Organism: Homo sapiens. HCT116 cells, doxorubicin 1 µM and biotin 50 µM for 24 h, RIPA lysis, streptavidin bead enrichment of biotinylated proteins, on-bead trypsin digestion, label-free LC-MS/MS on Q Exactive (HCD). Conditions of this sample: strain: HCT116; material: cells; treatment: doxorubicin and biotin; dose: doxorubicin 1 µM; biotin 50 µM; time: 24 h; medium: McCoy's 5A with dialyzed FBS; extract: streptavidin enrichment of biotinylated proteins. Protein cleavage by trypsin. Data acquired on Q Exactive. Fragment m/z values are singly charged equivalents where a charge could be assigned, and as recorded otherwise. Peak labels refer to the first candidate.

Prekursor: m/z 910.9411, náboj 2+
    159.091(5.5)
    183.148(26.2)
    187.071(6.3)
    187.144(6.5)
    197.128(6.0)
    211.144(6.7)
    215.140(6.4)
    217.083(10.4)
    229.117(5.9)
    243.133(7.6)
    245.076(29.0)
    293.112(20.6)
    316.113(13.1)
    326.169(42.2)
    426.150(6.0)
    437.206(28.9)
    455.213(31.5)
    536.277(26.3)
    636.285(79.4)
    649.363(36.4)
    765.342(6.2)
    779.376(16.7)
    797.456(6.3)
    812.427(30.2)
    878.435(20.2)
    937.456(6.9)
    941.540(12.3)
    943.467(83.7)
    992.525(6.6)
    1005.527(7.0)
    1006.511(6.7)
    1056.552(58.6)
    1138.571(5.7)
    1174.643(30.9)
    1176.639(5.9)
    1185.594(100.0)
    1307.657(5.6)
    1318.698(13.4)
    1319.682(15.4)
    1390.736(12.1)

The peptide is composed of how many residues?
The peptide has 15 residues.

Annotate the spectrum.
426.150 is y3 +DEY; 636.285 is y5 +PI; 536.277 is b5; 649.363 is b6 +I; 812.427 is b7 +Y; 943.467 is b8 +M; 1056.552 is b9 +I; 1185.594 is b10 +E; 293.112 is y2-H2O; 183.148 is PI-CO internal; 211.144 is PI internal; 215.140 is LE-CO internal; 217.083 is DE-CO internal; 229.117 is EV internal; 243.133 is LE internal; 245.076 is DE internal; 326.169 is PID internal; 455.213 is EPID internal

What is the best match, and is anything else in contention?
HGLEVIYMIEPIDEY
Confidence: high, 99%

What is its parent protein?
Heat shock protein HSP 90-alpha (HSP90AA1, P07900), residues 514 to 528.